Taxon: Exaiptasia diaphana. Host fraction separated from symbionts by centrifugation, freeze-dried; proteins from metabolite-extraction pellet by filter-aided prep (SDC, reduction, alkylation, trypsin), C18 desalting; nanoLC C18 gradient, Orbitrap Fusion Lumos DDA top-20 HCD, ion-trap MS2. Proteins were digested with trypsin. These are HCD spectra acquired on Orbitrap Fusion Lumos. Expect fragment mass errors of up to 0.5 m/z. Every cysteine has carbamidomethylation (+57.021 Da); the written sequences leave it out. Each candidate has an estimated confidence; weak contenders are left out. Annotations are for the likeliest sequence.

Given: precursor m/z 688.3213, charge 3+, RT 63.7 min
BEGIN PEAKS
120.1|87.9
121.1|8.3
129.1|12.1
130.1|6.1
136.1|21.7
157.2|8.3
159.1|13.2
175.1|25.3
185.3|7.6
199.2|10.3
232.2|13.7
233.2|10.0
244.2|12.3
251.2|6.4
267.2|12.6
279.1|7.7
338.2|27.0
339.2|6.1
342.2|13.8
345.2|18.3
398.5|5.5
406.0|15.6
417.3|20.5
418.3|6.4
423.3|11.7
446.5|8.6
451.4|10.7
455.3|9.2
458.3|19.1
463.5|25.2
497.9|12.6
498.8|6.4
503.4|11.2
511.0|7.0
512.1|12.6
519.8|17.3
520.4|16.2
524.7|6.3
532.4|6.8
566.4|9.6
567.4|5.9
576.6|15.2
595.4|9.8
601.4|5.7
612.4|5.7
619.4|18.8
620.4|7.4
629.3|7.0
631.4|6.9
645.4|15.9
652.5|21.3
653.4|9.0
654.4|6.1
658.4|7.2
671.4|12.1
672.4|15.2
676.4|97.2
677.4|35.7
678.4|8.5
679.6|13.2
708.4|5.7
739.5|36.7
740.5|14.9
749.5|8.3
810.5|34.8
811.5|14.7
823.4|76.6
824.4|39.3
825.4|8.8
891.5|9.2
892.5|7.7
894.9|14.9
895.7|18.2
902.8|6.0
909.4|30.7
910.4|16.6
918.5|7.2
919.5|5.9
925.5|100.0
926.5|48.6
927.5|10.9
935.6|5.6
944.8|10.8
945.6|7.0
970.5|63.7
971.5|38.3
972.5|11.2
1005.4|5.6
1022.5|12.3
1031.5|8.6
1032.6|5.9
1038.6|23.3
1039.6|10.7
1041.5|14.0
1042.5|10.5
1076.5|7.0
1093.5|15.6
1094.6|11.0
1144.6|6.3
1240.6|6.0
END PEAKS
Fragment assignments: 175.1 (y1); 417.3 (y3); 532.4 (y4); 619.4 (y5); 676.4 (y6); 823.4 (y7); 970.5 (y8); 1041.5 (y9); 279.1 (b2); 708.4 (b5); 909.4 (b7); 455.3 (b7 2+); 1022.5 (b8); 1093.5 (b9); 1240.6 (b10); 157.2 (y1-H2O); 601.4 (y5-H2O); 658.4 (y6-H2O); 891.5 (b7-H2O); 1005.4 (b8-NH3); 1076.5 (b9-NH3); 251.2 (a2); 120.1 (imm. F); 136.1 (imm. Y); 159.1 (imm. W); 418.3 (y3 isotope); 620.4 (y5 isotope); 677.4 (y6 isotope); 824.4 (y7 isotope); 910.4 (b7 isotope); 971.5 (y8 isotope); 1042.5 (y9 isotope); 1094.6 (b9 isotope)
Candidate: YDWKDSNLAFFGSDLER
Posterior probability: 0.99
PTMs: none
Error: -0.6 ppm
Bond coverage: 11 of 16
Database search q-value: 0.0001
Taxon: Exaiptasia diaphana
Stretches of unproven order: Y1-D2, W3-D5, S6-N7, L15-E16